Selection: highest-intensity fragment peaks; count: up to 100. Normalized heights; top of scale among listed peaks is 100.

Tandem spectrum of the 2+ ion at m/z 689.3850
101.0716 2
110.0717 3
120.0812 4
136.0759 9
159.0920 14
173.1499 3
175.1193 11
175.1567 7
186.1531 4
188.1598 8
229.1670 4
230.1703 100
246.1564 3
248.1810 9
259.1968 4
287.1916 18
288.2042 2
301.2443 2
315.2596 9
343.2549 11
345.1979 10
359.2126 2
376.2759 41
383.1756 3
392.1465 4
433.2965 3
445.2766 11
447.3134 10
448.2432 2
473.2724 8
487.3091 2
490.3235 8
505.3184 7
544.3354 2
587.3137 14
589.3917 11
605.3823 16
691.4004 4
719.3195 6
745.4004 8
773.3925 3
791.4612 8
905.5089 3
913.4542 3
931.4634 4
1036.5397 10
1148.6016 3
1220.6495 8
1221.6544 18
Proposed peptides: {"[TMT6plex]-GWNWGTAK[TMT6plex]": "very high"}
Molecular formula: C59[13C]8H98N14[15N]2O15
Explained intensity: 57%
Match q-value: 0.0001
Observed mass: 1376.755 Da
Peaks accounted for: 230.1703 -> whole tag; 376.2759 -> y1+; 287.1916 -> b1+; 605.3823 -> y4+; 159.0920 -> immonium W; 587.3137 -> b3+; 445.2766 -> a2+; 447.3134 -> y2+; 791.4612 -> y5+; 473.2724 -> b2+; 745.4004 -> a4+; 259.1968 -> a1+; 931.4634 -> b6+; 773.3925 -> b4+; 905.5089 -> y6+; 913.4542 -> b6-H2O+

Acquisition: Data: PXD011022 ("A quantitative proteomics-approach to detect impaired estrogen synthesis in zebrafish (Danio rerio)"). Organism(s): Danio rerio. Zebrafish were exposed for 21 days to the aromatase inhibitor fadrozole at 0, 0.1, 1 and 10 µg/L in a fish short-term reproduction assay to link aromatase inhibition with reproductive effects. Liver and gonad proteomes of each sex were quantified by TMT-6plex, with the dose groups and replicates pooled into one multiplexed run per tissue. Sample details: material: testis; time: 21 days exposure. The protease used was trypsin. Instrument: Q Exactive.